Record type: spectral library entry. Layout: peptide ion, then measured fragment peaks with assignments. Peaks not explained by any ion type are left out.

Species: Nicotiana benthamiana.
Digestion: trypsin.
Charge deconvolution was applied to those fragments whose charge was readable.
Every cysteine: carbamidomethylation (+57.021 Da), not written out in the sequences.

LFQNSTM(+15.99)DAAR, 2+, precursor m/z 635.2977
101.071 | 84 Q immonium
120.081 | 84 F immonium
175.119 | 53 y1
215.114 | 6 QN-CO internal
233.165 | 89 a2
243.109 | 39 QN internal
246.156 | 11 y2
261.159 | 29 b2
276.134 | 31 FQ internal
317.193 | 22 y3
389.218 | 14 b3
432.220 | 19 y4
616.307 | 10 y6-CH4SO
680.301 | 23 y6
703.338 | 19 y7-CH4SO
767.334 | 46 y7
817.380 | 51 y8-CH4SO
864.353 | 15 y8-NH3
881.377 | 100 y8
945.438 | 28 y9-CH4SO
991.423 | 78 y9-H2O
992.413 | 31 y9-NH3
1009.434 | 56 y9
1156.508 | 31 y10
Estimated confidence: 99%

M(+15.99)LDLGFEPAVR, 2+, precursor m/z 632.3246
102.055 | 4 E immonium
120.081 | 21 F immonium
175.119 | 23 y1
197.128 | 8 b2-CH4SO
233.132 | 52 a2
261.126 | 41 b2
312.155 | 8 b3-CH4SO
358.141 | 3 b3-H2O
376.153 | 44 b3
425.247 | 5 y4-NH3
442.277 | 31 y4
489.237 | 4 b4
571.317 | 14 y5
623.323 | 5 parent-H2O++
718.388 | 22 y6
775.408 | 100 y7
888.491 | 49 y8
1003.519 | 82 y9
1116.593 | 11 y10
Estimated confidence: 99%

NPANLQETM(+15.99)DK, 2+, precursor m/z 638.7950
101.071 | 8 Q immonium
129.102 | 45 y1-H2O
141.102 | 8 PA-CO internal
147.113 | 24 y1
169.097 | 10 PA internal
184.108 | 25 a2
186.087 | 9 AN internal
195.076 | 21 b2-NH3
212.103 | 69 b2
228.134 | 6 NL internal
262.140 | 11 y2
265.129 | 21 b3-H2O
266.113 | 34 b3-NH3
283.140 | 48 b3
397.183 | 17 b4
409.176 | 9 y3
493.237 | 9 b5-NH3
510.222 | 28 y4
510.267 | 9 b5
575.269 | 6 y5-CH4SO
606.797 | 9 parent-CH4SO++
629.792 | 6 parent-H2O++
630.286 | 17 parent-NH3++
703.326 | 12 y6-CH4SO
750.296 | 27 y6-NH3
767.322 | 56 y6
816.409 | 16 y7-CH4SO
880.408 | 39 y7
930.452 | 36 y8-CH4SO
977.416 | 8 y8-NH3
994.449 | 100 y8
1001.493 | 19 y9-CH4SO
1065.486 | 37 y9
1098.541 | 20 y10-CH4SO
1145.516 | 20 y10-NH3
1162.541 | 76 y10
Estimated confidence: 99%

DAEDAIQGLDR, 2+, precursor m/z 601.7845
101.071 | 16 Q immonium
102.055 | 30 E immonium
159.076 | 61 a2
175.119 | 43 y1
187.071 | 68 b2
298.103 | 10 b3-H2O
300.155 | 52 DAI internal
316.114 | 35 b3
431.141 | 17 b4
460.251 | 64 y4
502.178 | 27 b5
571.281 | 20 y5-NH3
588.309 | 100 y5
701.393 | 74 y6
772.432 | 60 y7
887.456 | 84 y8
1016.506 | 36 y9
Estimated confidence: 99%

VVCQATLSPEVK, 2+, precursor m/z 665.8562
101.071 | 15 Q immonium
129.102 | 25 y1-H2O
130.086 | 9 y1-NH3
133.043 | 36 C(cam) immonium
147.113 | 26 y1
171.149 | 60 a2
199.144 | 26 b2
215.139 | 5 TL internal
227.102 | 5 PE internal
246.181 | 18 y2
260.107 | 6 VC internal
289.096 | 43 CQ internal
326.172 | 5 PEV internal
359.175 | 22 b3
360.134 | 15 CQA internal
459.202 | 5 VCQA internal
461.182 | 5 CQAT internal
472.276 | 51 y4
557.781 | 13 y10-H2O++
559.309 | 41 y5
657.347 | 6 parent-NH3++
672.393 | 26 y6
773.441 | 60 y7
844.476 | 90 y8
955.506 | 20 y9-NH3
972.534 | 44 y9
1115.542 | 32 y10-NH3
1132.566 | 100 y10
Estimated confidence: 99%